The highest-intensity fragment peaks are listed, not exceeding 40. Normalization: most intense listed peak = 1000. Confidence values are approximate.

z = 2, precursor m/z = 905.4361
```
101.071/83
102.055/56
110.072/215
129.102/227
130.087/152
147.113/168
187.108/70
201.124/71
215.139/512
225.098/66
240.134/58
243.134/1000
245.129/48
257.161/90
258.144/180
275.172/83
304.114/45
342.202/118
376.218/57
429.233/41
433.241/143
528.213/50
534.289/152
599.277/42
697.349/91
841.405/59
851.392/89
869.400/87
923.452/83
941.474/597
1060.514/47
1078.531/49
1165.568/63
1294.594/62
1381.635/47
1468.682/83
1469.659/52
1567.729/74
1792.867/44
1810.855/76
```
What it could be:
* IEVSSESHPFYTGTQK | almost certain, 99%
Modified residues: none
Chemical formula: C80H120N20O28
Calculated mass: 1808.8581 Da
Matched intensity: 93%
Bond coverage: 13 of 15
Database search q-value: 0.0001
Protein match: Large ribosomal subunit protein bL31B (rpmE2, Q0K929)
Species: Cupriavidus necator
Measured neutral mass: 1808.858 Da
Residues whose order the peaks leave open: I1-E2, P9-F10
What each peak is: 243.134: b2, 941.474: y8, 215.139: a2, 129.102: y1-18, 110.072: imm. H, 258.144: y2-17, 147.113: y1, 534.289: y5, 130.087: y1-17, 433.241: y4, 342.202: b3, 697.349: y6, 257.161: y2-18, 851.392: b8-18, 869.400: b8, 101.071: imm. Q, 1468.682: y13, 923.452: y8-18, 275.172: y2, 1567.729: y14, 187.108: int. VS, 225.098: int. SH, 1165.568: y10, 1294.594: y11, 841.405: a8, 376.218: y3, 102.055: imm. E, 1078.531: y9, 245.129: int. PF, 1060.514: y9-18, 1381.635: y12, 304.114: int. SSE, 429.233: b4

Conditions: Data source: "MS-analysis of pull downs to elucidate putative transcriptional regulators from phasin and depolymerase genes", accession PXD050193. Origin (species): Cupriavidus necator H16. Sample details: strain: Re2058/pCB113 (derived from H16); material: promoter pull-down eluate from crude protein extract; medium: mineral salts medium with canola oil and urea; treatment: promoter DNA pull-down. Digested with trypsin. Mass spectrometer: Q Exactive HF. Fragment m/z values are singly charged equivalents where a charge could be assigned, and as recorded otherwise.